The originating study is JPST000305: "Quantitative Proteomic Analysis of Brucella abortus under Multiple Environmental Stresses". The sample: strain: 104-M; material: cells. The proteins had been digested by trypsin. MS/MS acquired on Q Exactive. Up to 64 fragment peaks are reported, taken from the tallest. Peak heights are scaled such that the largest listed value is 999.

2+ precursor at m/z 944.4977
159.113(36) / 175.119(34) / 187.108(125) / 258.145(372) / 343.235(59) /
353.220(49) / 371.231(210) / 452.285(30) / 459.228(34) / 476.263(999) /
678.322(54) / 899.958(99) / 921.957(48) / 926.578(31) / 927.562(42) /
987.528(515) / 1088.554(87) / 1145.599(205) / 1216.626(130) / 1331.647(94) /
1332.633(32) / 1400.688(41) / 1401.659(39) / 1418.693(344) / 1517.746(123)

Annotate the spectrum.
a2 159.11, y1 175.12, b2 187.11, b3 258.15, a4 343.24, b4-H2O 353.22, b4 371.23, b5-H2O 452.29, y4-NH3 459.23, y4 476.26, y6 678.32, y9 987.53, y11 1145.60, y12 1216.63, y13 1331.65, y14-H2O 1400.69, y14-NH3 1401.66, y14 1418.69, y15 1517.75

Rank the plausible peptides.
SVALVSDAGTPLVSDPGFR (0.99)

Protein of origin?
Ribosomal RNA small subunit methyltransferase I (rsmI, Q57FK0), residues 100 to 118.